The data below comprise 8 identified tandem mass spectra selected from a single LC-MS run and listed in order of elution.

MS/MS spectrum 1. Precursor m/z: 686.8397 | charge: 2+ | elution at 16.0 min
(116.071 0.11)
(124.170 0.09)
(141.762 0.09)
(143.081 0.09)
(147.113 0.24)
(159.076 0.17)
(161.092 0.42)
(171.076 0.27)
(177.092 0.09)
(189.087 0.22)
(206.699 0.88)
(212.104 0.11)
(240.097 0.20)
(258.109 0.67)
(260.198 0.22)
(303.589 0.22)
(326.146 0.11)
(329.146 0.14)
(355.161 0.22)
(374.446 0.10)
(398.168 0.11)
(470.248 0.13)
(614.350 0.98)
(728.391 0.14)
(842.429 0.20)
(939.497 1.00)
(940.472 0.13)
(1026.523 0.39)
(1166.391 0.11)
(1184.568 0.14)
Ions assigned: 939.50 is y8; 614.35 is y5; 258.11 is b3-H2O; 161.09 is a2; 1026.52 is y9; 171.08 is b2-H2O; 147.11 is y1; 189.09 is b2; 260.20 is y2; 355.16 is int(PQE); 842.43 is y7; 159.08 is int(SA); 329.15 is b4-H2O; 728.39 is y6; 470.25 is y8^2; 212.10 is int(PN); 326.15 is int(PNN)
Putative IDs:
1) TSSASPNNPQELK, 0.99
Monoisotopic mass: 1371.6630 Da | Matched intensity: 71%

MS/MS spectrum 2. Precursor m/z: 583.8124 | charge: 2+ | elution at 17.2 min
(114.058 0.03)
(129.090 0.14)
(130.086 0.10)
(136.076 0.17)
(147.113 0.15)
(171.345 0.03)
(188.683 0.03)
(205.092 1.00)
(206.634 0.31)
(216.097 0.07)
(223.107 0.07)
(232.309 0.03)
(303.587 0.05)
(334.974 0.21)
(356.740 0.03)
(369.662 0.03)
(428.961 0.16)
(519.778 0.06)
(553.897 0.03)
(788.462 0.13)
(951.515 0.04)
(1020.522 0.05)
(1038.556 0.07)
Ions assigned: 136.08 is Imm-Y; 147.11 is y1; 788.46 is y7; 130.09 is y1-NH3; 1038.56 is y9; 216.10 is b3; 519.78 is y9^2; 1020.52 is b10; 951.52 is y8
Putative IDs:
1) GASYTIREAAK, 0.90
Monoisotopic mass: 1165.6091 Da | Matched intensity: 28%

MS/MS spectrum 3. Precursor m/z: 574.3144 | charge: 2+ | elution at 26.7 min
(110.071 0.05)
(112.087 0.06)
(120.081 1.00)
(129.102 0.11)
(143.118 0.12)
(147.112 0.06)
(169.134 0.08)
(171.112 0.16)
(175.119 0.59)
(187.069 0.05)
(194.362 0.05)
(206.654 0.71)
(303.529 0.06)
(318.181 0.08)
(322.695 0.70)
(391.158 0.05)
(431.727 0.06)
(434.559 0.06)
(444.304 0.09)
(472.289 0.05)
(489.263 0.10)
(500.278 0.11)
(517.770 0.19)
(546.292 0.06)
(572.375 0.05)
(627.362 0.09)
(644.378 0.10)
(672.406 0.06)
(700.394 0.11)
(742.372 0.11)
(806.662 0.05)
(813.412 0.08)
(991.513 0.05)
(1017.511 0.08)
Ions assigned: 120.08 is Imm-F; 322.70 is y5^2; 175.12 is y1; 517.77 is y9^2; 171.11 is b2; 143.12 is a2; 644.38 is y5; 489.26 is y8^2; 444.30 is y3; 627.36 is y5-NH3; 1017.51 is y9-NH3; 813.41 is y7-NH3; 318.18 is b3; 112.09 is Imm-R-NH3; 391.16 is int(GFAD); 187.07 is int(AD)
Putative IDs:
1) IGFADAEIRR, 0.99
Monoisotopic mass: 1146.6146 Da | Matched intensity: 65%

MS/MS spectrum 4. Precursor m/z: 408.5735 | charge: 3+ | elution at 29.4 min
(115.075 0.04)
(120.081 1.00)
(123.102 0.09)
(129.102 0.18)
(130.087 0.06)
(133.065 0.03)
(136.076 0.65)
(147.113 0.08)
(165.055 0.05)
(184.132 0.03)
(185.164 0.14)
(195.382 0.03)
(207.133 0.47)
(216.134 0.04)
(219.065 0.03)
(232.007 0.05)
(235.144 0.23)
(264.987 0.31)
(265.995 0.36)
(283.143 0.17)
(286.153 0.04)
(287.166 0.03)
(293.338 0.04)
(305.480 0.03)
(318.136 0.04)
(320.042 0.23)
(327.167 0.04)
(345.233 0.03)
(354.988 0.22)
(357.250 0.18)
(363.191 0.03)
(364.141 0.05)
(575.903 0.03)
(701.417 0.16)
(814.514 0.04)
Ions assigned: 120.08 is Imm-F; 136.08 is Imm-Y; 357.25 is y3; 129.10 is y1-H2O; 283.14 is a2; 701.42 is y6; 147.11 is y1; 130.09 is y1-NH3; 216.13 is int(SK); 814.51 is y7
Putative IDs:
1) FYVISKEPLK, 0.90
Monoisotopic mass: 1222.6962 Da | Matched intensity: 49%

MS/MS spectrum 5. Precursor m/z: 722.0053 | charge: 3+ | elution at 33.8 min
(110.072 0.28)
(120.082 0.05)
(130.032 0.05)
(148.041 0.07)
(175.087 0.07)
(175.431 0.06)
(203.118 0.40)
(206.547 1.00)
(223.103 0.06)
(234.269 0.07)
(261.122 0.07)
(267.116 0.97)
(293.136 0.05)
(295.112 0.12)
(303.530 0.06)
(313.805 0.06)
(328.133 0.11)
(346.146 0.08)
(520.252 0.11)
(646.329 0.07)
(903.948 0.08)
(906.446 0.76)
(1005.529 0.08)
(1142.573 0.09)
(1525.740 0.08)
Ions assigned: 267.12 is a2; 906.45 is y7; 110.07 is Imm-H; 295.11 is b2; 520.25 is int(PGVEH); 328.13 is int(PTM(+15.99)-H2O); 1142.57 is y9; 346.15 is int(PTM(+15.99)); 261.12 is int(PY); 646.33 is y5; 120.08 is Imm-F
Putative IDs:
1) M(+15.99)FPTM(+15.99)PGVEHVPYPNPYR, 0.90
Monoisotopic mass: 2162.9918 Da | Matched intensity: 55%

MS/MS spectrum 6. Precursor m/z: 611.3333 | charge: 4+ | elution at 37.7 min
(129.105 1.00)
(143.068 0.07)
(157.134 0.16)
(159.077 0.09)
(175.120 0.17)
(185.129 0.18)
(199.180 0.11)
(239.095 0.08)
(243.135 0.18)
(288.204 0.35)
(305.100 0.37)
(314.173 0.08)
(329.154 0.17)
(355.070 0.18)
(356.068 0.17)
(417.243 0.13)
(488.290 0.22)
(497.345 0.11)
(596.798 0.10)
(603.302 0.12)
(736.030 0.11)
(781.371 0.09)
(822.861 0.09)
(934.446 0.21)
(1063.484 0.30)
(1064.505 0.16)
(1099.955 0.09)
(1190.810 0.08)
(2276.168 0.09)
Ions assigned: 288.20 is y2; 1063.48 is y9; 488.29 is y4; 934.45 is y8; 175.12 is y1; 417.24 is y3; 603.30 is y5; 497.35 is b5; 314.17 is int(ALE)
Putative IDs:
1) AKIALINDALEVKETETDAEIR, 0.90
Monoisotopic mass: 2441.3013 Da | Matched intensity: 32%

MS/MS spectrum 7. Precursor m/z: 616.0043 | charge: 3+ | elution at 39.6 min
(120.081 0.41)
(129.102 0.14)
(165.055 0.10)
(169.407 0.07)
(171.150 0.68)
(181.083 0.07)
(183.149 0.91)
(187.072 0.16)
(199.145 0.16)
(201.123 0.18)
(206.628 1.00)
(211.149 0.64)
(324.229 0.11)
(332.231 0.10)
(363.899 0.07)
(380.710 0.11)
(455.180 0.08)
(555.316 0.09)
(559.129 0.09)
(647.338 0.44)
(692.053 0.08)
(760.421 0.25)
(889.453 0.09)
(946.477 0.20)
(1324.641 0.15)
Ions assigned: 171.15 is a2; 647.34 is y6; 120.08 is Imm-F; 760.42 is y7; 946.48 is y9; 201.12 is int(IS); 187.07 is int(GE); 199.15 is b2; 1324.64 is y13; 129.10 is y1-H2O; 324.23 is int(PII); 380.71 is y7^2; 332.23 is y3; 889.45 is y8; 555.32 is int(PIISSG)
Putative IDs:
1) VVPIISSGFGELGEEGKK, 0.90
Monoisotopic mass: 1844.9884 Da | Matched intensity: 51%

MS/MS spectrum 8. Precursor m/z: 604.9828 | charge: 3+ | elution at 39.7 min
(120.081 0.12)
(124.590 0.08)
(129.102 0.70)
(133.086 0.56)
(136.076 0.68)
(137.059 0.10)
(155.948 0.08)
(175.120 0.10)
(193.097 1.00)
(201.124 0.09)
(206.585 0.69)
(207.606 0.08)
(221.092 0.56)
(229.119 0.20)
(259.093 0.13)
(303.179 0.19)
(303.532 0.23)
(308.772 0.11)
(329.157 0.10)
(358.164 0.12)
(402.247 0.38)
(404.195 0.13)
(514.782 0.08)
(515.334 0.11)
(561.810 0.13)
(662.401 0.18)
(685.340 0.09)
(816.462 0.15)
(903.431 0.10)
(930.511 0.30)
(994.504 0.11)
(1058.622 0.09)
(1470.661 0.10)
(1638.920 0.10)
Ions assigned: 193.10 is a2; 136.08 is Imm-Y; 221.09 is b2; 402.25 is y4; 229.12 is int(VE); 303.18 is y3; 662.40 is y6; 259.09 is int(EE); 561.81 is y10^2; 358.16 is int(VEE); 120.08 is Imm-F; 515.33 is y5; 994.50 is y9; 175.12 is y1; 201.12 is int(VE-CO)
Putative IDs:
1) GYVEEIKNAM(+15.99)FLVGAR, 0.99
Monoisotopic mass: 1811.9240 Da | Matched intensity: 51%

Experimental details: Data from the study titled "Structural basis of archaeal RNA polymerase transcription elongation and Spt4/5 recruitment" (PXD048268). Species of origin: Pyrococcus furiosus. Structure-function study of archaeal RNA polymerase and Spt4/5 in Pyrococcus furiosus. Affinity purification-mass spectrometry compared His-tagged RNA polymerase (rpoD-tagged strain) pulldowns with a His-tag-only control strain to identify interacting proteins, four replicates each. His-tag pulldown on MagneHis beads from lysed cells, acetone precipitation, SDS-PAGE with 23 gel slices, in-gel trypsin digestion, C18 nanoLC, Q Exactive HF DDA Top30; Mascot-merged results per lane. The protease here was trypsin. Acquisition instrument: Q Exactive HF.